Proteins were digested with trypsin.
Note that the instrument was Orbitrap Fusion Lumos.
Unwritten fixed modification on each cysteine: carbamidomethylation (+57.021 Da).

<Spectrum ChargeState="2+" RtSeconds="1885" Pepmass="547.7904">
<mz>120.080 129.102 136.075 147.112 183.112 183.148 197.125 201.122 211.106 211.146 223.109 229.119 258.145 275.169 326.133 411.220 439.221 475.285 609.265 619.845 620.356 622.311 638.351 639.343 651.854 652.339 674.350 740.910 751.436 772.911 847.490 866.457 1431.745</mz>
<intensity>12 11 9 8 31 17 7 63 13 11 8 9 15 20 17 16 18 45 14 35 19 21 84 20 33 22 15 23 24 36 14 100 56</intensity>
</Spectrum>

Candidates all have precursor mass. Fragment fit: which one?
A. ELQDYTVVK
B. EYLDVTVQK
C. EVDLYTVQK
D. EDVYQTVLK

Chosen: C (EVDLYTVQK). Looking at matched b and y ions, we get 1 for A, 3 for B, 7 for C and 2 for D.

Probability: 99%
Peak assignments:
- 129.102: y1-H2O
- 136.075: Y immonium
- 147.112: y1
- 201.122: a2
- 211.106: b2-H2O
- 229.119: b2
- 258.145: y2-NH3
- 275.169: y2
- 326.133: b3-H2O
- 439.221: b4-H2O
- 475.285: y4
- 638.351: y5
- 751.436: y6
- 866.457: y7